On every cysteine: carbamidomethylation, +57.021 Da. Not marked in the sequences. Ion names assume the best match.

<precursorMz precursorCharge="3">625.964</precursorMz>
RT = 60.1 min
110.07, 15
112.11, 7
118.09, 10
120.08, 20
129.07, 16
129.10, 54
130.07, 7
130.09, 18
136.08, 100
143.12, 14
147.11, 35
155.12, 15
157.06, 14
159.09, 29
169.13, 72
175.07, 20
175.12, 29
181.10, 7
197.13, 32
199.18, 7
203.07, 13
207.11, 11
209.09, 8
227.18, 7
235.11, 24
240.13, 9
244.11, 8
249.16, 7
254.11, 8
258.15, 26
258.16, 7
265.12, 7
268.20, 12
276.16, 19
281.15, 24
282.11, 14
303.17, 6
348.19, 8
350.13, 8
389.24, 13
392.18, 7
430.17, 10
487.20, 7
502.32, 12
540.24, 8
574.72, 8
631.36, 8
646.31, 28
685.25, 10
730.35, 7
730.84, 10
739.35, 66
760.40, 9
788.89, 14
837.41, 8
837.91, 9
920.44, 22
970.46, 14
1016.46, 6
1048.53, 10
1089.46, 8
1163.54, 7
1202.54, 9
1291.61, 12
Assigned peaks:
147.11 y1
276.16 y2
389.24 y3
502.32 y4
631.36 y5
760.40 y6
920.44 y7
1048.53 y8
1291.61 y11
646.31 y11²⁺
739.35 y12²⁺
788.89 y13²⁺
837.41 y14²⁺
203.07 b2
129.10 y1-H2O
130.09 y1-NH3
258.15 y2-H2O
730.35 y12-H2O²⁺
730.84 y12-NH3²⁺
282.11 b3-H2O
175.07 a2
430.17 int(WGAD)
159.09 immonium W
837.91 y14²⁺ isotope
Best match: N[+0.9840]SPVWGADKCEELLEK (0.99)
Modifications: deamidation on N1
Formula: C81H126N20O29S
Calculated monoisotopic mass: 1874.8720 Da
Share of listed intensity explained: 44%
Bond coverage: 12 of 15
Protein: Core histone macro-H2A.1 (MACROH2A1, O75367)
Location: 274-289
Organism: Homo sapiens
Neutral mass: 1874.870 Da
Order not fixed by the main ion series: N1-S2, G6-D8

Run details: Sample organism: Homo sapiens. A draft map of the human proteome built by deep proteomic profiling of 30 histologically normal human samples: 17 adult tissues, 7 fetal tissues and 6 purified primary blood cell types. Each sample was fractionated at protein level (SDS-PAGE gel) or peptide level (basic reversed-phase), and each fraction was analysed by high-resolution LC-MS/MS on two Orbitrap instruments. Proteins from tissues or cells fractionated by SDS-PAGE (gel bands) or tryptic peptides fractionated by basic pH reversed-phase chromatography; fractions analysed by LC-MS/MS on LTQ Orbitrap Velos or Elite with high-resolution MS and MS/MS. Conditions of this sample: clinical group: histologically normal; time: adult; material: B cells; extract: SDS-PAGE gel protein fractionation; method: gel fractionation, LTQ Orbitrap Elite; fraction: 24. Method used for fragmentation: HCD.